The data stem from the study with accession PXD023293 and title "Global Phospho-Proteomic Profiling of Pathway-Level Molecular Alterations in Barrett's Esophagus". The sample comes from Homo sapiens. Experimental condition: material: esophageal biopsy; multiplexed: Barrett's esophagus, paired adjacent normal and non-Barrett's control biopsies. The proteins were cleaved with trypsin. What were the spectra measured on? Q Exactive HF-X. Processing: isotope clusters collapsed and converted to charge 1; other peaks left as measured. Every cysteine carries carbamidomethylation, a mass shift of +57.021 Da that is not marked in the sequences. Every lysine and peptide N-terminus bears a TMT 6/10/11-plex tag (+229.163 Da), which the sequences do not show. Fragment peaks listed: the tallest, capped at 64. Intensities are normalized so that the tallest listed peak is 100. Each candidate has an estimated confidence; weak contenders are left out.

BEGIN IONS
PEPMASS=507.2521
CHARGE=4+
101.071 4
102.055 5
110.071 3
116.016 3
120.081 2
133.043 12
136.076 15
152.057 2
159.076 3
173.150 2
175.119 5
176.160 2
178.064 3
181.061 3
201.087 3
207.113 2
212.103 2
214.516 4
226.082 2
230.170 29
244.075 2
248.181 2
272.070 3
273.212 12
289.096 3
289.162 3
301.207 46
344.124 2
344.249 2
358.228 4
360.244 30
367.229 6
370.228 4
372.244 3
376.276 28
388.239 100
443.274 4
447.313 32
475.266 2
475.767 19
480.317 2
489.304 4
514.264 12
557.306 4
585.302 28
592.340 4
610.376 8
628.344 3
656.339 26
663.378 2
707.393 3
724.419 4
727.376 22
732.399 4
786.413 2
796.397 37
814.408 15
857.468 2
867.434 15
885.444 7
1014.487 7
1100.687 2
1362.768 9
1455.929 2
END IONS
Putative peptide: HM(+15.99)AAASAECQNYAK (almost certain)
Formula: C79[13C]8H138N22[15N]2O27S2 | Monoisotopic mass: 2024.9814 Da | Precursor error: -1.0 ppm | From protein: Ribosome-binding protein 1 (RRBP1, Q9P2E9) | Location: 1208-1221 | Species: Homo sapiens | Precursor neutral mass: 2024.979 Da
Identified fragments:
b6-H2O: 796.397
y2: 447.313
whole tag: 230.170
b3: 585.302
y1: 376.276
b4: 656.339
b5: 727.376
imm. Y: 136.076
b7-H2O: 867.434
b6: 814.408
imm. C(cam): 133.043
b2: 514.264
y3: 610.376
b8: 1014.487
b7: 885.444
b1: 367.229
imm. E: 102.055
b4-CH4SO: 592.340
y4: 724.419
a3: 557.306
imm. Q: 101.071
imm. H: 110.071
int(CQ): 289.096
a4: 628.344
int(AS): 159.076
int(AE): 201.087
y4-NH3: 707.393
a6: 786.413
b5-CH4SO: 663.378